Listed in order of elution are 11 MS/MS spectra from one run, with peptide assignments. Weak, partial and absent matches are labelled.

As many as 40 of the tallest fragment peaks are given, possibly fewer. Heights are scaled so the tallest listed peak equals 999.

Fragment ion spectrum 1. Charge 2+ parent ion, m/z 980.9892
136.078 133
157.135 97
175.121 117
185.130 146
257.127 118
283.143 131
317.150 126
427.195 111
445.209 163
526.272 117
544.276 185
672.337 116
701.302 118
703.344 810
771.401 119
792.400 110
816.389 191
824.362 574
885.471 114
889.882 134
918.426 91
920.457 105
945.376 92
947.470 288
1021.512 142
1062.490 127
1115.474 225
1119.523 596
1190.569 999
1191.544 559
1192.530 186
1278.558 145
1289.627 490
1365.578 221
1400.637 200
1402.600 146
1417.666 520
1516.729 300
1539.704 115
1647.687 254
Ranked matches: {"STGAQVQVAGDMLPNSTER": "secure, 99%"}
Modifications: none | Precursor mass error: +16.2 ppm | Cleavages seen: 10 of 18 | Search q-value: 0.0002 | Termini: one end was not made by the enzyme | Order not shown by the fragments: S1-A4, M12-L13, P14-E18
Fragment matches: 175.121 [y1], 703.344 [y6], 947.470 [y8], 1062.490 [y9], 1119.523 [y10], 1190.569 [y11], 1289.627 [y12], 1417.666 [y13], 1516.729 [y14], 317.150 [b4], 445.209 [b5], 544.276 [b6], 672.337 [b7], 771.401 [b8], 1400.637 [y13-NH3], 427.195 [b5-H2O], 526.272 [b6-H2O], 1539.704 [b16-NH3], 257.127 [internal GAQ]

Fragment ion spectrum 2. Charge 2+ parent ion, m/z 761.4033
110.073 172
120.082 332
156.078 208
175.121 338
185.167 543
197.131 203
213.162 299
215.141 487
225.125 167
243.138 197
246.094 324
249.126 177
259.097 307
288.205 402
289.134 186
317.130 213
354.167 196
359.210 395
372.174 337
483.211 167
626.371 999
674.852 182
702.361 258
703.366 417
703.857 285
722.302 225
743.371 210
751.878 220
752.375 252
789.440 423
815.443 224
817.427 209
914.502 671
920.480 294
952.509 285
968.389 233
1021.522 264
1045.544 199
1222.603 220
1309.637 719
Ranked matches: {"VLSGGSTMYPGLPSR": "secure, 99%"}
Modifications: none | Precursor mass error: +17.3 ppm | Cleavages seen: 8 of 14 | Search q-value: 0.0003 | From protein: Actin-related protein 2 (ACTR2, P61160) | Organism: Homo sapiens | Termini: one end was not made by the enzyme | Order not shown by the fragments: V1-L2, G4-S6, P10-L12, P13-S14
Fragment matches: 175.121 [y1], 359.210 [y3], 626.371 [y6], 789.440 [y7], 920.480 [y8], 1021.522 [y9], 1222.603 [y12], 1309.637 [y13], 213.162 [b2], 185.167 [a2]

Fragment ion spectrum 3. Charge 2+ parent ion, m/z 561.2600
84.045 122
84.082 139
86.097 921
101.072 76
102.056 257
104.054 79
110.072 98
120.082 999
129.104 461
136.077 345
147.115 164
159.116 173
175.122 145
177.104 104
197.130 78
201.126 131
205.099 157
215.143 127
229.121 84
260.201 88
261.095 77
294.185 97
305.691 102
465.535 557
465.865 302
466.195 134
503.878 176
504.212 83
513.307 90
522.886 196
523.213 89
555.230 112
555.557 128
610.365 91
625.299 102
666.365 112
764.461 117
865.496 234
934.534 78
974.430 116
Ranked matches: {"FGYEMAEFK": "probable, 85%"}
Modifications: none | Precursor mass error: +13.8 ppm | Cleavages seen: 5 of 8 | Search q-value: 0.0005 | From protein: mRNA turnover protein 4 homolog (MRTO4, Q9UKD2) | Organism: Homo sapiens | Termini: one end was not made by the enzyme | Order not shown by the fragments: Y3-E4, M5-E7
Fragment matches: 147.115 [y1], 294.185 [y2], 625.299 [y5], 974.430 [y8], 205.099 [b2], 129.104 [y1-H2O], 177.104 [a2], 84.045 [immonium E-H2O], 84.082 [immonium K-NH3], 102.056 [immonium E], 104.054 [immonium M], 120.082 [immonium F], 136.077 [immonium Y]

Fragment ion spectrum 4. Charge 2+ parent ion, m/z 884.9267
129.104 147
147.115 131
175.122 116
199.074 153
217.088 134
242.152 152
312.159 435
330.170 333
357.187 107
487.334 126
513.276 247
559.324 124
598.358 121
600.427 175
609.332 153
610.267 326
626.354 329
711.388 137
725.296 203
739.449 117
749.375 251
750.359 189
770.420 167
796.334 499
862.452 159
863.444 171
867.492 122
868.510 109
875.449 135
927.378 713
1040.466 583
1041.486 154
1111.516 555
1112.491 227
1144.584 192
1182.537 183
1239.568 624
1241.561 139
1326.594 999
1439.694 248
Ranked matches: {"ESIISGAALMADSSC(+57.02)TR": "secure, 99%"}
Modifications: carbamidomethylation on C15 | Precursor mass error: +14.5 ppm | Cleavages seen: 11 of 16 | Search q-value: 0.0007 | Termini: one end was not made by the enzyme | Order not shown by the fragments: E1-S2, S13-T16
Fragment matches: 175.122 [y1], 610.267 [y5], 725.296 [y6], 796.334 [y7], 927.378 [y8], 1040.466 [y9], 1182.537 [y11], 1239.568 [y12], 1326.594 [y13], 1439.694 [y14], 217.088 [b2], 330.170 [b3], 199.074 [b2-H2O], 312.159 [b3-H2O]

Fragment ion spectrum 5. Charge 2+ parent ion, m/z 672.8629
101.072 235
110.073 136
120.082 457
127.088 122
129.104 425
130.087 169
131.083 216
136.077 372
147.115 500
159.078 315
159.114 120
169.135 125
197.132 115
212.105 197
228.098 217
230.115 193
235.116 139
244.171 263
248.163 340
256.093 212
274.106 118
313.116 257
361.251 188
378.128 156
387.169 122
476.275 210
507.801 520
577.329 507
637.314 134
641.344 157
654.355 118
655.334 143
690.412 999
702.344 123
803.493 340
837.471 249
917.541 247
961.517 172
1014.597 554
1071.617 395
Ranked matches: {"DGTGPNILTDITK": "secure, 99%"}
Modifications: none | Precursor mass error: +13.4 ppm | Cleavages seen: 10 of 12 | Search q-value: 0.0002 | From protein: Elongation factor 2 (EEF2, P13639) | Organism: Homo sapiens | Termini: one end was not made by the enzyme | Order not shown by the fragments: D1-T3
Fragment matches: 147.115 [y1], 248.163 [y2], 361.251 [y3], 476.275 [y4], 577.329 [y5], 690.412 [y6], 803.493 [y7], 917.541 [y8], 1014.597 [y9], 507.801 [y9²⁺], 1071.617 [y10], 274.106 [b3], 129.104 [y1-H2O], 130.087 [y1-NH3], 256.093 [b3-H2O], 313.116 [b4-H2O], 131.083 [internal GT-CO], 159.078 [internal GT], 212.105 [internal PN], 654.355 [internal PNILTD]

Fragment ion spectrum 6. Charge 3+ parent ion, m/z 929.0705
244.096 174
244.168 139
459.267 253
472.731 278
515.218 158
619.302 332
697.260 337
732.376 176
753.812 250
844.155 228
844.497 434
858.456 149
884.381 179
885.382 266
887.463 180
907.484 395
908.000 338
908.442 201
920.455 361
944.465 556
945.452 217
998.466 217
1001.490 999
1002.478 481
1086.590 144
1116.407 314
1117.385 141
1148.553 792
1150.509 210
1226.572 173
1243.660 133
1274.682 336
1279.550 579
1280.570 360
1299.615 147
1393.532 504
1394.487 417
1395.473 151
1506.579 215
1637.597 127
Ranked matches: {"DQTDMHGDSEYNIMFGPDIC(+57.02)GPGTK": "probable, 90%"}
Modifications: carbamidomethylation on C20 | Precursor mass error: +15.5 ppm | Cleavages seen: 10 of 24 | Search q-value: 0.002 | From protein: Calreticulin (CALR, P27797) | Organism: Homo sapiens | Termini: one end was not made by the enzyme | Order not shown by the fragments: D1-Q2, T3-E10, Y11-N12, P17-D18, G21-K25
Fragment matches: 459.267 [y5], 619.302 [y6], 732.376 [y7], 944.465 [y9], 472.731 [y9²⁺], 1001.490 [y10], 1148.553 [y11], 244.096 [b2], 1116.407 [b10], 1393.532 [b12], 697.260 [b12²⁺], 1506.579 [b13], 753.812 [b13²⁺]

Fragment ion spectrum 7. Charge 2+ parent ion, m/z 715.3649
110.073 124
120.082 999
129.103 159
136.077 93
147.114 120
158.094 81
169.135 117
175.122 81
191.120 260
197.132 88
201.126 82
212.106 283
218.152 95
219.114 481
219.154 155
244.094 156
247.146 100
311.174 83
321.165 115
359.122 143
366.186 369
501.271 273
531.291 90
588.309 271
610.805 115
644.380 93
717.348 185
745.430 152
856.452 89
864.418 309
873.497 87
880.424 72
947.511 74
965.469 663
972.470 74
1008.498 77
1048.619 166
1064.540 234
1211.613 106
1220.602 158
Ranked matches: {"FAFVTFESPADAK": "secure, 99%"}
Modifications: none | Precursor mass error: +15.9 ppm | Cleavages seen: 9 of 12 | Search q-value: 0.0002 | Termini: one end was not made by the enzyme | Order not shown by the fragments: F1-A2, P9-D11
Fragment matches: 147.114 [y1], 218.152 [y2], 501.271 [y5], 588.309 [y6], 717.348 [y7], 864.418 [y8], 965.469 [y9], 1064.540 [y10], 1211.613 [y11], 219.114 [b2], 366.186 [b3], 129.103 [y1-H2O], 201.126 [y2-NH3], 1008.498 [b9-H2O], 191.120 [a2], 219.154 [internal FV-CO], 247.146 [internal FV], 120.082 [immonium F]

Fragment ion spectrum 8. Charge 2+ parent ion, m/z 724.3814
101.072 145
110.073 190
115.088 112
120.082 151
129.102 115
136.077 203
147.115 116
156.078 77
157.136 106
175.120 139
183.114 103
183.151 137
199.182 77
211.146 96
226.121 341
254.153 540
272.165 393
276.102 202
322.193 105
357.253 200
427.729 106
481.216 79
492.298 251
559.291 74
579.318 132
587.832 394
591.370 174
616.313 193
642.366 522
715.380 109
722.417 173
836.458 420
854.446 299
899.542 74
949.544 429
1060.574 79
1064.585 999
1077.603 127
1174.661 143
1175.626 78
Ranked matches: {"EGSPQLNMVGLFR": "secure, 99%"}
Modifications: none | Precursor mass error: +13.3 ppm | Cleavages seen: 9 of 12 | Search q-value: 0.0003 | From protein: Mitochondrial adenyl nucleotide antiporter SLC25A24 (SLC25A24, Q6NUK1) | Organism: Homo sapiens | Termini: one end was not made by the enzyme | Order not shown by the fragments: E1-S3, G10-L11
Fragment matches: 175.120 [y1], 322.193 [y2], 492.298 [y4], 591.370 [y5], 722.417 [y6], 836.458 [y7], 949.544 [y8], 1077.603 [y9], 1174.661 [y10], 587.832 [y10²⁺], 1060.574 [y9-NH3], 579.318 [y10-NH3²⁺], 481.216 [b5-H2O], 715.380 [parent-H2O²⁺], 101.072 [immonium Q], 120.082 [immonium F]

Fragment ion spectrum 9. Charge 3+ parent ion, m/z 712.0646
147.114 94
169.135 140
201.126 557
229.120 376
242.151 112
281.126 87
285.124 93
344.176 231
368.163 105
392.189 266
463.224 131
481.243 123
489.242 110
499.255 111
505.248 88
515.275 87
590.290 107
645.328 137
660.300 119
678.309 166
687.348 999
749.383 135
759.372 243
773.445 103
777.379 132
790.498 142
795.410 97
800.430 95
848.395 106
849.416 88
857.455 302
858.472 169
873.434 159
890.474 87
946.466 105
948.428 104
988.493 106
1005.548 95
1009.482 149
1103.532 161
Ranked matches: {"LHVAVK(+43.01)VLQDMGLPTGAEGR": "outside chance, 30%", "(+43.01)-LHVAVKVLQDMGLPTGAEGR": "outside chance, 10%"}
The site of the modification is ambiguous.
Fragment matches under the best match: 489.242 [y5], 590.290 [y6], 687.348 [y7], 344.176 [y7²⁺], 800.430 [y8], 857.455 [y9], 988.493 [y10], 1103.532 [y11], 790.498 [b7]

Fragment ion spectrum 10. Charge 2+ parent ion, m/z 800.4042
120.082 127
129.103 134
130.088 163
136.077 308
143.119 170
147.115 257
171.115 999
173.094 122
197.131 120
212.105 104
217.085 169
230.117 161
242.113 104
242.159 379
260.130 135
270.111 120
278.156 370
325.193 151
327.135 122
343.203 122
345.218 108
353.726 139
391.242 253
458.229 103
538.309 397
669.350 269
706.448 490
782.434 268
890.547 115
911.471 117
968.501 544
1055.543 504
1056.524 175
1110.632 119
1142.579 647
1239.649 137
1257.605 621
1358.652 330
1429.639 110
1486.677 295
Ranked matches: {"IGATDSSGELMFLMK": "secure, 99%"}
Modifications: none | Precursor mass error: +15.9 ppm | Cleavages seen: 14 of 14 | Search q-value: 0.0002 | Termini: one end was not made by the enzyme | Order not shown by the fragments: none
Fragment matches: 147.115 [y1], 278.156 [y2], 391.242 [y3], 538.309 [y4], 669.350 [y5], 782.434 [y6], 911.471 [y7], 968.501 [y8], 1055.543 [y9], 1142.579 [y10], 1257.605 [y11], 1358.652 [y12], 1486.677 [y14], 171.115 [b2], 343.203 [b4], 458.229 [b5], 129.103 [y1-H2O], 130.088 [y1-NH3], 325.193 [b4-H2O], 143.119 [a2], 173.094 [internal AT], 212.105 [internal GAT-H2O], 217.085 [internal TD], 230.117 [internal GAT], 120.082 [immonium F]

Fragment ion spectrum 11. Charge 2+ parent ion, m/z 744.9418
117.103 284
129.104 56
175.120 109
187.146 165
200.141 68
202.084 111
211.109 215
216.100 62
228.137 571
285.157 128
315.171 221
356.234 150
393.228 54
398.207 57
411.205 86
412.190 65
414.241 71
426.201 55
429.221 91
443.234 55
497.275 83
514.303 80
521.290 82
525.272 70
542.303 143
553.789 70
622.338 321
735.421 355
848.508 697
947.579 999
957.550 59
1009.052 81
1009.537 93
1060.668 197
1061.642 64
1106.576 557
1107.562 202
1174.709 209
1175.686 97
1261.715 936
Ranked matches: {"VQSNIVLLTQAFR": "secure, 99%"}
Modifications: none | Precursor mass error: +15.5 ppm | Cleavages seen: 10 of 12 | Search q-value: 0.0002 | From protein: Glutaminase kidney isoform, mitochondrial (GLS, O94925) | Organism: Homo sapiens | Termini: one end was not made by the enzyme | Order not shown by the fragments: V1-Q2, A11-F12
Fragment matches: 175.120 [y1], 393.228 [y3], 521.290 [y4], 622.338 [y5], 735.421 [y6], 848.508 [y7], 947.579 [y8], 1060.668 [y9], 1174.709 [y10], 228.137 [b2], 315.171 [b3], 429.221 [b4], 542.303 [b5], 211.109 [b2-NH3], 411.205 [b4-H2O], 412.190 [b4-NH3], 525.272 [b5-NH3], 200.141 [a2], 514.303 [a5], 202.084 [internal SN], 216.100 [internal QS], 414.241 [internal SNIV]

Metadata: Taxonomy: Homo sapiens. The sample: strain: HK-2; material: cells. The peptides result from digestion with trypsin. Fragmentation was carried out by HCD, with Q Exactive as the instrument.